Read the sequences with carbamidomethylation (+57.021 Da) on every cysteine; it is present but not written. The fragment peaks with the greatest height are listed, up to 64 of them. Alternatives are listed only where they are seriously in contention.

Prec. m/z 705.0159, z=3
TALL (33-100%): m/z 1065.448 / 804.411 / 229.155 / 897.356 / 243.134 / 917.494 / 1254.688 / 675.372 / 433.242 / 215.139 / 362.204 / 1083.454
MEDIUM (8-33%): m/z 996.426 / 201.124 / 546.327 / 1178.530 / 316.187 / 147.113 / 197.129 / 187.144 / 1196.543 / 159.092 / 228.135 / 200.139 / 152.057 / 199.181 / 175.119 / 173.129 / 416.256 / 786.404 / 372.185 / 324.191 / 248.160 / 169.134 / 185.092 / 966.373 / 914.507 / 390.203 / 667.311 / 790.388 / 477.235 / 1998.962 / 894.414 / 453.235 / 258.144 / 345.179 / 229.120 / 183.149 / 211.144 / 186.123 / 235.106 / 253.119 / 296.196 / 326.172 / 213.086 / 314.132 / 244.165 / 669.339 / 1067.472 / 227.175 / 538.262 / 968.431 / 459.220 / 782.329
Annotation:
* 147.113 = y1+ +K
* 248.160 = y2+ +T
* 362.204 = y3+ +N
* 433.242 = y4+ +A
* 546.327 = y5+ +L
* 675.372 = y6+ +E
* 804.411 = y7+ +Q[Deamidated]
* 917.494 = y8+ +I
* 538.262 = b5+
* 667.311 = b6+ +E
* 782.329 = b7+ +D
* 897.356 = b8+ +D
* 996.426 = b9+ +V
* 1083.454 = b10+ +S
* 1196.543 = b11+ +L
* 345.179 = y3-NH3+
* 786.404 = y7-H2O+
* 1065.448 = b10-H2O+
* 1178.530 = b11-H2O+
* 968.431 = a9+
* 173.129 = internal-SL-CO
* 199.181 = internal-LI-CO
* 201.124 = internal-SL
* 215.139 = internal-IQ[Deamidated]-CO
* 227.175 = internal-LI
* 243.134 = internal-IQ[Deamidated]
Leading candidate: VSVHDEDDVSLIQ[Deamidated]ELANTK (confidence 99%)
Chemical formula: C89H145N23O36; Precursor error: +1.7 ppm; Matched intensity: 57%; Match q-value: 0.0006; Protein match: Carboxypeptidase B (Cpb1, B2RS76); Residues: 28-46; Species: Mus musculus; Residues whose order the peaks leave open: V1-D5

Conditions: The sample was obtained from Mus musculus. Protease: trypsin. Instrument: timsTOF. Processing: isotope clusters collapsed and converted to charge 1; other peaks left as measured.